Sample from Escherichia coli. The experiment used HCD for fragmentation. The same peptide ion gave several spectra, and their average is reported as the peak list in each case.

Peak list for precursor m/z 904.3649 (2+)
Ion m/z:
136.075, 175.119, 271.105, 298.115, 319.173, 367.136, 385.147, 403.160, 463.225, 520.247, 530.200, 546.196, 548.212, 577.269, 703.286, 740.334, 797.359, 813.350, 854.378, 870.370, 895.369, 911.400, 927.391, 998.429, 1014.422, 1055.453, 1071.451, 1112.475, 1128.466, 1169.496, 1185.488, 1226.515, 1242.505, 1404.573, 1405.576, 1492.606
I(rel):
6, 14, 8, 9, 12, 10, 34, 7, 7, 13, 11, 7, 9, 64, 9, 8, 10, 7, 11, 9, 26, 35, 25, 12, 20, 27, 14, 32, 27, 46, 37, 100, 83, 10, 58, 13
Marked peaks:
y(1) +R: 175.12
y(3) +GS: 319.17
y(5) +GS: 463.23
y(6) +G: 520.25
y(7) +G: 577.27
y(8) +Y: 740.33
y(9) +G: 797.36
y(10) +G: 854.38
y(11) +G: 911.40
y(12) +S: 998.43
y(13) +G: 1055.45
y(14) +G: 1112.48
y(15) +G: 1169.50
y(16) +G: 1226.52
y(17) +Y[Oxidation]: 1405.58
y(17)²⁺: 703.29
y(18) +S: 1492.61
b(6): 403.16
b(5)-H2O: 298.12
b(6)-H2O: 385.15
prec-H2O²⁺: 895.37
immonium Y: 136.08
Putative peptide: GGSGGSY[Oxidation]GGGGSGGGYGGGSGSR
Posterior probability: 99%
Chemical formula: C69H102N26O32; Theoretical neutral mass: 1806.7153 Da; Stretches of unproven order: G1-G5, G19-S20, G21-S22